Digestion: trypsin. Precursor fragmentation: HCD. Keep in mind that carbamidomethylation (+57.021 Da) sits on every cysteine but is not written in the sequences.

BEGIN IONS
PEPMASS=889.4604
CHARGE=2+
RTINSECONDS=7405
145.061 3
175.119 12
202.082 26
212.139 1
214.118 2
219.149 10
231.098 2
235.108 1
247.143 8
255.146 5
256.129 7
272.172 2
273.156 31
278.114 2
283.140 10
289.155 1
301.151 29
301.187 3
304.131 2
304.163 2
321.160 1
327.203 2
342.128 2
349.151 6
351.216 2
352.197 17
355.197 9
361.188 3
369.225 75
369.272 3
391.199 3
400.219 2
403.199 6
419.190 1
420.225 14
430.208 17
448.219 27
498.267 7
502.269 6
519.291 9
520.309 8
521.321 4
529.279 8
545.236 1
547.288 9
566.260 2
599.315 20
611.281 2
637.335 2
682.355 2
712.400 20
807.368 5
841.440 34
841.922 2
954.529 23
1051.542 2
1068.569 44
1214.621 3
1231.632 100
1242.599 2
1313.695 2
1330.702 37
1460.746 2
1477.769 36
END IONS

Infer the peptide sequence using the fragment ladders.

The precursor has m/z 889.4604 and charge 2+, which gives a neutral mass of 1776.906 Da.

Beginning at water plus a proton (19.018), read the y ions from the C-terminus:
y1 175.119: +156.101 = R
y2 272.172: +97.053 = P
y3 369.225: +97.053 = P
y4 498.267: +129.042 = E
y5 599.315: +101.048 = T
y6 712.400: +113.085 = L/I
y7 841.440: +129.040 = E
y8 954.529: +113.089 = L/I
y9 1068.569: +114.040 = N
y10 1231.632: +163.063 = Y
y11 1330.702: +99.070 = V
y12 1477.769: +147.067 = F
Taking the last y ion from MH+ leaves 300.14 = an open gap

With a proton (1.007) as the starting point, the b ladder from the N-terminus reads:
b2 145.061: +144.054 = perhaps G + S (order unknown)
b3 202.082: +57.021 = G
b4 301.151: +99.069 = V
b5 448.219: +147.068 = F
b6 547.288: +99.069 = V

The steps fix [gap 144.054]GVFVYNLELTEPPR, where a mass stands for residues that they leave open. L is written for L/I.

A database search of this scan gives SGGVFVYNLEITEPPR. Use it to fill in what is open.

SG weighs 144.053, for the gap of 144.054.
Peptide mass: 1776.905 Da (calculated).

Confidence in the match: 0.99
Annotation: 145.061 is b2+, 175.119 is y1+, 202.082 is b3+, 214.118 is int. GGV, 219.149 is int. VF-CO, 231.098 is int. TE, 247.143 is int. VF, 255.146 is y2-NH3+, 272.172 is y2+, 273.156 is a4+, 278.114 is int. YN, 283.140 is b4-H2O+, 301.151 is b4+, 304.163 is int. GVF, 351.216 is y3-H2O+, 352.197 is y3-NH3+, 361.188 is int. GGVF, 369.225 is y3+, 391.199 is int. YNL, 420.225 is a5+, 430.208 is b5-H2O+, 448.219 is b5+, 498.267 is y4+, 519.291 is a6+, 529.279 is b6-H2O+, 547.288 is b6+, 599.315 is y5+, 712.400 is y6+, 807.368 is b8-NH3+, 841.440 is y7+, 954.529 is y8+, 1051.542 is y9-NH3+, 1068.569 is y9+, 1231.632 is y10+, 1330.702 is y11+, 1460.746 is y12-NH3+, 1477.769 is y12+